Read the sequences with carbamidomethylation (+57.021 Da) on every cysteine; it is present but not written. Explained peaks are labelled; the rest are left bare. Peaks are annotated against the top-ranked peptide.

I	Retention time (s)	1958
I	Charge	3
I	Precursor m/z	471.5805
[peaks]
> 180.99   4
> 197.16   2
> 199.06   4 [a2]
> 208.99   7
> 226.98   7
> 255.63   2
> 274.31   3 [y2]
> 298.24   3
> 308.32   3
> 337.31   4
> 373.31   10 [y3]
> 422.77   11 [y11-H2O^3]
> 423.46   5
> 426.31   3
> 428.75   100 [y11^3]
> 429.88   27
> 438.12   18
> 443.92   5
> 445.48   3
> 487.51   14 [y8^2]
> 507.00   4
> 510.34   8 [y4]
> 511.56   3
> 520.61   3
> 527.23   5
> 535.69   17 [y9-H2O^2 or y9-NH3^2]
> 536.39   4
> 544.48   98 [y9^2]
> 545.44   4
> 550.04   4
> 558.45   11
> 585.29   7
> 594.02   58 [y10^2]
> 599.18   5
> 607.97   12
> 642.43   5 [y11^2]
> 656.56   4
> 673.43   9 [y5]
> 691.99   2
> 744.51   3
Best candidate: T(+27.99)PVNDGKYHVVR (prob. 70%); (+27.99)-TPVNDGKYHVVR (prob. 15%)
Observed mass: 1411.720 Da

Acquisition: The study's record names Mus musculus and Rattus norvegicus. Conditions of this sample: material: brain membrane fraction; treatment: affinity purification with anti-NRX3; method: Orbitrap Elite, CID top10. The protease here was trypsin. Fragments were measured at unit resolution, so match them within 0.5 m/z.